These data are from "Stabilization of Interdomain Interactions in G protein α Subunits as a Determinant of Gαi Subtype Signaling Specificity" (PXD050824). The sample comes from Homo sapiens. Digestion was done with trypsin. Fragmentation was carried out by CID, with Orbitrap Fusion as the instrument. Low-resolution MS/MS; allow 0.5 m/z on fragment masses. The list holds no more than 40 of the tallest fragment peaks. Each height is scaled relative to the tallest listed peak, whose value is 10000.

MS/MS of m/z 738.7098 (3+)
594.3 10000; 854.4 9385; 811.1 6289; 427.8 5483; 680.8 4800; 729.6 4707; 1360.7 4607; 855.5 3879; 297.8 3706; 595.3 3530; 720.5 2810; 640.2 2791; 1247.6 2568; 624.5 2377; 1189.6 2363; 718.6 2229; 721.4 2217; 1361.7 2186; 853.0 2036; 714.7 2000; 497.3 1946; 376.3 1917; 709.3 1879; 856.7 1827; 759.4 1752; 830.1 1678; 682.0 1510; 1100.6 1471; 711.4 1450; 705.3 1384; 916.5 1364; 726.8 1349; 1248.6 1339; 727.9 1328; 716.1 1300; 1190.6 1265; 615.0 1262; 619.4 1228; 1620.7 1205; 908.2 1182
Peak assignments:
297.8 y5^2+
427.8 y7^2+
497.3 y4
594.3 y5
595.3 y5 isotope
624.5 b9^2+
680.8 b10^2+
705.3 y12-H2O^2+
714.7 y12^2+
720.5 b11-H2O^2+
729.6 b11^2+
759.4 a5
811.1 b12^2+
854.4 y7
855.5 y7 isotope
908.2 b14^2+
916.5 b6
1247.6 b9
1248.6 b9 isotope
1360.7 b10
1361.7 b10 isotope
1620.7 b12
Candidate: [TMT6plex]-ILDESEDTDLPYPPPQR
How sure: 90%
Other candidates: none in contention
Modifications: a TMT 6/10/11-plex tag on the N-terminus; Matched intensity: 72%; Bond coverage: 8 of 16; Organism: Homo sapiens; Residues the ladder does not order: I1-S5, D7-D9, P15-R17